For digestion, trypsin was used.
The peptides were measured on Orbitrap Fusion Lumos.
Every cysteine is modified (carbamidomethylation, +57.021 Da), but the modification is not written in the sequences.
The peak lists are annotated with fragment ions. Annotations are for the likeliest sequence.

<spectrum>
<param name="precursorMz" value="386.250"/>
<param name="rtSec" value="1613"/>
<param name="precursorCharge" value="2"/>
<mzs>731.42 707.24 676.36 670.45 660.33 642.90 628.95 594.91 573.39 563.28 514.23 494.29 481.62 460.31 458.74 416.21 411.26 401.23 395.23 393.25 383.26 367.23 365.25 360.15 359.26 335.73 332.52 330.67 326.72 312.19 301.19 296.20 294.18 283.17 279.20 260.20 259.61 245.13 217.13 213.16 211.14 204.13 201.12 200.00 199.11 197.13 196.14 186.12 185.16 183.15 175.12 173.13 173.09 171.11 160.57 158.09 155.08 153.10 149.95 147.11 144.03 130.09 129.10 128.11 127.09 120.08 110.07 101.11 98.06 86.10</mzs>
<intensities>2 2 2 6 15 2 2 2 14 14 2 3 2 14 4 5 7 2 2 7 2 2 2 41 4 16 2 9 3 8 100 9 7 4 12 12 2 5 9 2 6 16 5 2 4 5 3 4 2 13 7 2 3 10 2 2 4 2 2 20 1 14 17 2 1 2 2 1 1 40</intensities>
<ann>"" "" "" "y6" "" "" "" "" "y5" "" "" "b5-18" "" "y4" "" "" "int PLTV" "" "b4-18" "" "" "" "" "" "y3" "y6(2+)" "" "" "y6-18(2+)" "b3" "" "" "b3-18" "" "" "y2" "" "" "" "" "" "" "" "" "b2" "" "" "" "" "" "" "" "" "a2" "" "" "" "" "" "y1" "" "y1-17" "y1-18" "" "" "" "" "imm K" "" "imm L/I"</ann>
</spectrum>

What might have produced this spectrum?
TPLTVIK
ID confidence: 99%
Further peaks fit a co-eluting peptide: IPFDPGK, 2+, precursor 387.21. Ions: y2 204.13, b2 211.14, y3 301.19, y4 416.21, y5 563.28, y6 660.33